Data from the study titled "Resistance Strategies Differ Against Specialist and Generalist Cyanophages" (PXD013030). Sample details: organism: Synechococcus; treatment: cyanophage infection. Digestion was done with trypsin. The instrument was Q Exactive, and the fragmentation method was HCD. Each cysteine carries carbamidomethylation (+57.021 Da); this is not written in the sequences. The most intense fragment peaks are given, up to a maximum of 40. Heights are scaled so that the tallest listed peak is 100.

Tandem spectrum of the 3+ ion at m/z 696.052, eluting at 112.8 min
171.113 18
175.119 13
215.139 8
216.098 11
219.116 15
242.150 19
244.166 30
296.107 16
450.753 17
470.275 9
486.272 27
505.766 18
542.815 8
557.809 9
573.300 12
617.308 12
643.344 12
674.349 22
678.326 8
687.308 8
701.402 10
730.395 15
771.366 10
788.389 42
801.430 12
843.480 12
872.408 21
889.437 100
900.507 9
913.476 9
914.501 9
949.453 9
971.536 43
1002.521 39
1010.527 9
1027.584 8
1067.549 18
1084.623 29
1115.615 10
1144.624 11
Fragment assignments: 244.166 [y2]; 573.300 [y5]; 674.349 [y6]; 788.389 [y7]; 889.437 [y8]; 1002.521 [y9]; 1115.615 [y10]; 171.113 [b2]; 242.150 [b3]; 701.402 [b7]; 843.480 [b9]; 900.507 [b10]; 450.753 [b10²⁺]; 971.536 [b11]; 486.272 [b11²⁺]; 1084.623 [b12]; 542.815 [b12²⁺]; 771.366 [y7-NH3]; 872.408 [y8-NH3]; 913.476 [b19-NH3²⁺]; 215.139 [int(IT)]; 216.098 [int(TN)]
Peptide call: AVAIM(+15.99)KAAAGALITNTNSQPK - firm, 99%
Modifications: oxidation on M5
Chemical formula: C89H156N26O29S
Calculated monoisotopic mass: 2085.1252 Da
Backbone bonds with an ion: 12 of 20
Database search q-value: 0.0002
Measured neutral mass: 2085.134 Da
Residues the ladder does not order: A1-V2, I4-A7, N17-Q19, P20-K21